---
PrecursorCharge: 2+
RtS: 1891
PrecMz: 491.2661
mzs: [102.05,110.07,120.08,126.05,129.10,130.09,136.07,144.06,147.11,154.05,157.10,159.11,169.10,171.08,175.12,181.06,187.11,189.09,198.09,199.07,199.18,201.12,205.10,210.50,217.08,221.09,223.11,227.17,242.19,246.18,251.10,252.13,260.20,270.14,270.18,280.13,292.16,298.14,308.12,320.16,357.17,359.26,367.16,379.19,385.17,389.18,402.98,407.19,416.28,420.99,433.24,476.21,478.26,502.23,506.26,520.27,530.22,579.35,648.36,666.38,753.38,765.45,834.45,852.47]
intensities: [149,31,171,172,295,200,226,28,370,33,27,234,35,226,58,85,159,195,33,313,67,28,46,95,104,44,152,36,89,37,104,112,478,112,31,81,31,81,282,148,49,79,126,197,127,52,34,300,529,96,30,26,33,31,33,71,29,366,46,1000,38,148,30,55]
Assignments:
| m/z | ion |
|---|---|
| 147.11 | y1 +K |
| 260.20 | y2 +I |
| 359.26 | y3 +V |
| 416.28 | y4 +G |
| 579.35 | y5 +Y |
| 666.38 | y6 +S |
| 765.45 | y7 +V |
| 852.47 | y8 +S |
| 217.08 | b2 +ES |
| 129.10 | y1-18 |
| 130.09 | y1-17 |
| 242.19 | y2-18 |
| 648.36 | y6-18 |
| 199.07 | b2-18 |
| 298.14 | b3-18 |
| 385.17 | b4-18 |
| 102.05 | a1 |
| 189.09 | a2 |
| 157.10 | int. GV |
| 159.11 | int. SV-28 |
| 169.10 | int. SV-18 |
| 187.11 | int. SV |
| 221.09 | int. YG |
| 223.11 | int. SY-28 |
| 251.10 | int. SY |
| 308.12 | int. SYG |
| 320.16 | int. YGV |
| 407.19 | int. VSYG |
| 433.24 | int. YGVI |
| 136.07 | imm Y |
Peptide call: ESVSYGVIK (99%)
Mods: none; Molecular formula: C44H72N10O15; Calculated monoisotopic mass: 980.5179 Da; Precursor mass error: -0.2 ppm; Observed mass: 980.518 Da

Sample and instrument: Peptides were generated by digestion with trypsin. Tandem mass spectra were obtained on Q Exactive HF-X.